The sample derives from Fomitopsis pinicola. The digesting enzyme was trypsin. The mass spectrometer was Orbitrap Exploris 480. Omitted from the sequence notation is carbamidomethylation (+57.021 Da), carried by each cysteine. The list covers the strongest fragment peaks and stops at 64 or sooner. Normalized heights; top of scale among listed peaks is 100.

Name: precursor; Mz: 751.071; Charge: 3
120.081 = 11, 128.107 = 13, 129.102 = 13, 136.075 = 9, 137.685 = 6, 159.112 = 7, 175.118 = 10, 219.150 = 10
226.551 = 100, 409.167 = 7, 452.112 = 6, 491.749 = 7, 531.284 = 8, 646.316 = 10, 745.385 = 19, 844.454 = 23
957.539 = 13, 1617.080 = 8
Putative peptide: VFADSYKSPLSVIVVDNIER 90%
Elemental formula: C102H163N25O32 | Calculated monoisotopic mass: 2250.1896 Da | Backbone bonds with an ion: 6 of 19 | Observed mass: 2250.191 Da
Matched peaks: y7 844.454 | y6 745.385 | y8 957.539 | immonium F 120.081 | a2 219.150 | y1 175.118 | y5 646.316 | immonium Y 136.075 | y4 531.284